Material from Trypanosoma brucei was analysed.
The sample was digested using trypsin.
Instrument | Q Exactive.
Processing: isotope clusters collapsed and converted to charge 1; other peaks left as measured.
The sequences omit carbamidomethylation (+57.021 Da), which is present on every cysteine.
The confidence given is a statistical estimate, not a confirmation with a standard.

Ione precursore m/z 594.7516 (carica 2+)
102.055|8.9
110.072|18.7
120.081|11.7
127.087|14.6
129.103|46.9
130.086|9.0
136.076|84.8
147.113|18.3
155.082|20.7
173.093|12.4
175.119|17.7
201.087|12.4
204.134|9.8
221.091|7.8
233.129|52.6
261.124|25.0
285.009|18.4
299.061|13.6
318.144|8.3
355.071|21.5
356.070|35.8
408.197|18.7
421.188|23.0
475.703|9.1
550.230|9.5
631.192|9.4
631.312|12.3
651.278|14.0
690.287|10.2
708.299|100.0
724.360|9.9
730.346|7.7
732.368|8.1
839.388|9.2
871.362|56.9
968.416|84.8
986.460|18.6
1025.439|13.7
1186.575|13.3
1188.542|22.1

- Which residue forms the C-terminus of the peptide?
  Lysine, symbol K.

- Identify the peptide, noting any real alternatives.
  1. YGPYGTEGCGK, probability 0.99

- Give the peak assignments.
  708.299 is y_7 | 136.076 is Imm-Y | 968.416 is y_9 | 871.362 is y_8 | 233.129 is internal PY-CO | 129.103 is y_1-H2O | 261.124 is internal PY | 421.188 is y_4 | 155.082 is internal GP | 147.113 is y_1 | 127.087 is internal GP-CO | 651.278 is y_6 | 1025.439 is y_10 | 690.287 is y_7-H2O | 204.134 is y_2 | 550.230 is y_5 | 475.703 is y_9-H2O(2+) | 130.086 is y_1-NH3 | 102.055 is Imm-E | 318.144 is b_3 | 221.091 is b_2

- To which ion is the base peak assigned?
  The peak at m/z 708.299 belongs to y_7, i.e. the last 7 residues (GTEGCGK), charge 1+.